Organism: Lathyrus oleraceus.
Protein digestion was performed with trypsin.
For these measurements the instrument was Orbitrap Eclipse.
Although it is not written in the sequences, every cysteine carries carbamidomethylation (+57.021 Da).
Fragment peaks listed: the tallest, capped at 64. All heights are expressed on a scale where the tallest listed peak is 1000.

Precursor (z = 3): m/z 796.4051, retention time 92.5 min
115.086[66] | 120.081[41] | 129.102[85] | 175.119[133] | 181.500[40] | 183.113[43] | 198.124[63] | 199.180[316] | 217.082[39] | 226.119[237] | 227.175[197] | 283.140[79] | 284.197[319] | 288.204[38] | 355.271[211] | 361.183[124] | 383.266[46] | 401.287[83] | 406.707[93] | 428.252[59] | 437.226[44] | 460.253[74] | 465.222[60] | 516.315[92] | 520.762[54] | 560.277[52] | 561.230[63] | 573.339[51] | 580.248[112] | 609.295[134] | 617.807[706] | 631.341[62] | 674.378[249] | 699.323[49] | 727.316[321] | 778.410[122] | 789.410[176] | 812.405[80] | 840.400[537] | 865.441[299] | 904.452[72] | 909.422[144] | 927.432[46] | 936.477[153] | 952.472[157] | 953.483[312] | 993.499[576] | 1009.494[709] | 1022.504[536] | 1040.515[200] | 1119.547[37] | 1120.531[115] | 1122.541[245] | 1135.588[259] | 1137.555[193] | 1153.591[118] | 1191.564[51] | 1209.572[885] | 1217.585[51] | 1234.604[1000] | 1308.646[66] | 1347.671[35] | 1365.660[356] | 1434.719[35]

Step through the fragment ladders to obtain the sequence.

Given a precursor m/z of 796.4051 and a charge of 3+, the neutral mass equals 2386.193 Da.

Starting from water plus a proton (19.018), the y series reads from the C-terminus:
y1 175.119: +156.101 = R
y ion 361.183: +186.064 = a mass that would fit W, or A + D, or E + G
y ion 460.253: +99.070 = V
y ion 573.339: +113.086 = L/I
y ion 674.378: +101.039 = T
y ion 789.410: +115.032 = D
y ion 952.472: +163.062 = Y
y ion 1009.494: +57.022 = G
y ion 1137.555: +128.061 = Q
y ion 1234.604: +97.049 = P
y ion 1434.719: +200.115 = a mass that would fit L/I + S, or T + V
MH+ exceeds the last y ion by 952.48, corresponding to an open gap

From a start of one proton (1.007), the b ions read from the N-terminal end:
b ion 465.222: +464.215 = an open gap
b ion 580.248: +115.026 = D
b ion 727.316: +147.068 = F
b ion 840.400: +113.084 = L/I
b ion 953.483: +113.083 = L/I
b ion 1040.515: +87.032 = S
b ion 1153.591: +113.076 = L/I

So far the sequence reads {464.215}DFLLSLPQGYDTLV{186.064}R, with masses in place of the unread parts. Each L may be isoleucine.

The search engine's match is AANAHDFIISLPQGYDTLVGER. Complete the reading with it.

Gap 464.215 -> AANAH (464.213)
Gap 186.064 -> GE (186.064)
Calculated mass 2386.192 Da; observed 2386.193 Da.

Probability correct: 99%
Matched peaks:
- 1234.604: y11
- 1009.494: y9
- 617.807: y11^2+
- 840.400: b8
- 1022.504: b10-H2O
- 727.316: b7
- 953.483: b9
- 1135.588: b11-H2O
- 674.378: y6
- 226.119: internal PQ
- 1040.515: b10
- 1137.555: y10
- 789.410: y7
- 952.472: y8
- 609.295: y11-NH3^2+
- 175.119: y1
- 361.183: y3
- 1153.591: b11
- 1120.531: y10-NH3
- 580.248: b6
- 812.405: a8
- 283.140: internal PQG
- 460.253: y4
- 115.086: a2
- 198.124: internal PQ-CO
- 561.230: internal PQGYD
- 465.222: b5
- 520.762: b10^2+
- 560.277: y10-H2O^2+
- 1217.585: y11-NH3
- 573.339: y5
- 699.323: a7
- 437.226: a5
- 120.081: imm(F)
- 217.082: internal DT
- 1119.547: y10-H2O
- 1434.719: y13
Another precursor seems to contribute: LLGVSEGASFDDILR (2+), giving b2 227.175, b3 284.197, y2 288.204, b4 383.266, y3 401.287, y4 516.315, y5 631.341, y6 778.410, y7 865.441, y8 936.477, y9 993.499, y10 1122.541, y11 1209.572, y12 1308.646, y13 1365.660